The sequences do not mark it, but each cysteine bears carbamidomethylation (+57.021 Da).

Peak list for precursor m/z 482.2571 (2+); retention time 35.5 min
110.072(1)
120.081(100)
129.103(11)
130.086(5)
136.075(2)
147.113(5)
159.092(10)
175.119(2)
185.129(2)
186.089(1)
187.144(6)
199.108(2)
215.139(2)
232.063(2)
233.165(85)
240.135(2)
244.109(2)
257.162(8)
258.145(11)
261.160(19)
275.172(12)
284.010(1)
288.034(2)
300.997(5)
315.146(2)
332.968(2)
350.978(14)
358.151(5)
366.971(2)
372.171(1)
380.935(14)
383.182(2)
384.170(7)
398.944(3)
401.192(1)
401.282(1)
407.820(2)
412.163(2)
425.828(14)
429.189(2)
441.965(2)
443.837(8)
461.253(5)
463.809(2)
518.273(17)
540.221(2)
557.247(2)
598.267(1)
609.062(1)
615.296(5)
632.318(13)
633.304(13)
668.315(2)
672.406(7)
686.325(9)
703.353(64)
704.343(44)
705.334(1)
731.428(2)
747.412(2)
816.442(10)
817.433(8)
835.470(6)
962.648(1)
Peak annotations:
  147.113 y1
  275.172 y2
  461.253 y3
  518.273 y4
  632.318 y5
  703.353 y6
  816.442 y7
  261.160 b2
  129.103 y1-H2O
  130.086 y1-NH3
  257.162 y2-H2O
  258.145 y2-NH3
  615.296 y5-NH3
  686.325 y6-NH3
  233.165 a2
  185.129 internal LA
  186.089 internal AN
  244.109 internal GW
  315.146 internal WQ
  358.151 internal NGW
  429.189 internal ANGW
  120.081 F immonium
  159.092 W immonium
Top hit: FLANGWQK
Certainty: very strong, 99%
Competing matches: none found
Formula: C46H66N12O11
Theoretical neutral mass: 962.4974 Da
Error: +2.3 ppm
Intensity explained: 67%
Bond coverage: 7 of 7
Source protein: Chaperonin-containing T-complex member BBS12 (BBS12, Q6ZW61)
Protein positions: 590-597
Measured neutral mass: 962.500 Da
Order taken from the database: none

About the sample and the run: Sample from Homo sapiens. Digestion: trypsin. How were the ions fragmented? By HCD.